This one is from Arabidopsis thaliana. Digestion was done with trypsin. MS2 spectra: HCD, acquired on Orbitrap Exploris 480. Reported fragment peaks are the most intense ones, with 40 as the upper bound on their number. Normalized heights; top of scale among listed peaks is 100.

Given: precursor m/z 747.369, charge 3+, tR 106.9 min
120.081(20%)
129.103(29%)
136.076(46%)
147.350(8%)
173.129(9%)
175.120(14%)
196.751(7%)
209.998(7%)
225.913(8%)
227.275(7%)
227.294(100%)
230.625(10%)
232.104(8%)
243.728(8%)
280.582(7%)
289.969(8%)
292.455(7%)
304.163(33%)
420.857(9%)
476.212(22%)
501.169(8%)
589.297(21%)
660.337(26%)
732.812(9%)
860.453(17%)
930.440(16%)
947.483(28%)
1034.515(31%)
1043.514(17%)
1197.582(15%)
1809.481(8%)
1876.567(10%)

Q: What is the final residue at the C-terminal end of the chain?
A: Arginine [R].

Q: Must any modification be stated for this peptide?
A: Yep: deamidation on N18.

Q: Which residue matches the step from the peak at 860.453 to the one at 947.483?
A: The difference is 87.030, which corresponds to serine (S), residue mass 87.032.

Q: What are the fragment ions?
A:
175.120	y1 +R
304.163	y2 +E
476.212	y4 +GN[Deamidated]
589.297	y5 +I
660.337	y6 +A
860.453	y8 +IS
947.483	y9 +S
1034.515	y10 +S
1197.582	y11 +Y
930.440	b8
136.076	immonium Y

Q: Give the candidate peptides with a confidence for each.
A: {"AKEDMLNQLYSSISAIGN[Deamidated]ER": "firm"}

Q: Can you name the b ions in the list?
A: b8.